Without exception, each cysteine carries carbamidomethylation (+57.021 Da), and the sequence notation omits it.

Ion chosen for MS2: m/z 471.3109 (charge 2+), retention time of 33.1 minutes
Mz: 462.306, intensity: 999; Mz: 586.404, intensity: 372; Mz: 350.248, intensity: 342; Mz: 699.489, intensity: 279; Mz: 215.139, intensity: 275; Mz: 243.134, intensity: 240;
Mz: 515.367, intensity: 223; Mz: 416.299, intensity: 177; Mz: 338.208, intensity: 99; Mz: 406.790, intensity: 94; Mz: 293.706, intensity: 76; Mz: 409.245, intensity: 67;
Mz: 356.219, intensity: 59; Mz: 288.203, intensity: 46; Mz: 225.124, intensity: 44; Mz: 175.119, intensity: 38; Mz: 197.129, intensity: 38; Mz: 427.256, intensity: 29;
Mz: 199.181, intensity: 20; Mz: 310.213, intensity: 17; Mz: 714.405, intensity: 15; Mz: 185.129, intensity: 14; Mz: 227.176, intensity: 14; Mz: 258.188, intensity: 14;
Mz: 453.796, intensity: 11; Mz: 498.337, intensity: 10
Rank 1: ELLAVKLR
Match probability: 0.99
PTMs: none | Formula: C43H80N12O11 | Monoisotopic mass: 940.6070 Da | Mass error: +0.3 ppm | Explained intensity: 98% | Measured neutral mass: 940.607 Da | Residues the ladder does not order: none
Peak annotations: 175.119 (y1) | 288.203 (y2) | 416.299 (y3) | 515.367 (y4) | 258.188 (y4++) | 586.404 (y5) | 293.706 (y5++) | 699.489 (y6) | 350.248 (y6++) | 406.790 (y7++) | 243.134 (b2) | 356.219 (b3) | 427.256 (b4) | 498.337 (y4-NH3) | 225.124 (b2-H2O) | 338.208 (b3-H2O) | 409.245 (b4-H2O) | 215.139 (a2) | 462.306 (precursor-H2O++) | 185.129 (int. LA) | 199.181 (int. LL-CO) | 227.176 (int. LL)

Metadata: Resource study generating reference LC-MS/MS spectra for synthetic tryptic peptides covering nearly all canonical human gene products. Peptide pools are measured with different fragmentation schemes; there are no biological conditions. Sample conditions: run type: standard. Spectra were acquired by HCD fragmentation. Material: synthetic peptides.